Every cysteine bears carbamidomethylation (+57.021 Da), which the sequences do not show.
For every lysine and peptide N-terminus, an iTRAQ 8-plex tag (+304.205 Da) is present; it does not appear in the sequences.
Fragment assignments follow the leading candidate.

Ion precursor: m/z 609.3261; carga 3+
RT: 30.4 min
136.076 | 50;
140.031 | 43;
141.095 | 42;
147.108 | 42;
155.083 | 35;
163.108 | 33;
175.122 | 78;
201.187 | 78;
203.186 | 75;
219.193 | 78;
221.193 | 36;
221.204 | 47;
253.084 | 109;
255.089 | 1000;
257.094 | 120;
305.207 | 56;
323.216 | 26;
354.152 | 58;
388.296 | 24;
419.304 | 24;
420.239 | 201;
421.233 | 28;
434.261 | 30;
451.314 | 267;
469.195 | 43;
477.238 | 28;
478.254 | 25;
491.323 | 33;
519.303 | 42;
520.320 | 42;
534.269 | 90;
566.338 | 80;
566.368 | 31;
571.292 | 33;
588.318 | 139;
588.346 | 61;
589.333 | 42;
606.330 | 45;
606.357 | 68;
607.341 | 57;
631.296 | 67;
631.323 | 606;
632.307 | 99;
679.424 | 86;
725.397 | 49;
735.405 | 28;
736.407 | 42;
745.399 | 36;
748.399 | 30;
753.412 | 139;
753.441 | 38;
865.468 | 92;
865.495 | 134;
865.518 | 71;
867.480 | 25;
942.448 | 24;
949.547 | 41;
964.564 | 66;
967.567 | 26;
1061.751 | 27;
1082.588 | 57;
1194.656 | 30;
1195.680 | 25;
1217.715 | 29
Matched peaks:
y1: 175.122
y4: 477.238
y5: 534.269
y6: 631.323
b1: 420.239
b2: 519.303
b3: 606.330
b4: 753.412
b7: 1082.588
y9-H2O: 942.448
b3-H2O: 588.318
b4-H2O: 735.405
b6-H2O: 949.547
Call: DVSFLTN(deam)LPGSSQR
Chance of being right: 85%
Other candidates: DVSFLTNLPGSSQR as its M+1 isotope 5%
PTMs: deamidation on N7
Formula: C72[13C]7H128N21[15N]O27
Calculated mass: 1824.9524 Da
Precursor error: +2.2 ppm
Intensity explained: 29%
Backbone bonds with an ion: 9 of 13
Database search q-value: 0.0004
Neutral mass: 1824.956 Da
Residues whose order the peaks leave open: L5-N7, S11-Q13

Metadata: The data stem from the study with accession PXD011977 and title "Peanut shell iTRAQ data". Taxon: Arachis hypogaea. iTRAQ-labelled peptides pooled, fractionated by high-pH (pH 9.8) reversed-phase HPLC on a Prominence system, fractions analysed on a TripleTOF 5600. Conditions of this sample: run type: fraction series; material: shell; extract: high-pH reversed-phase peptide fraction; itraq channels: mixed treatment conditions. The protein sample was treated with trypsin for digestion. The experiment used TripleTOF 5600 as its mass spectrometer.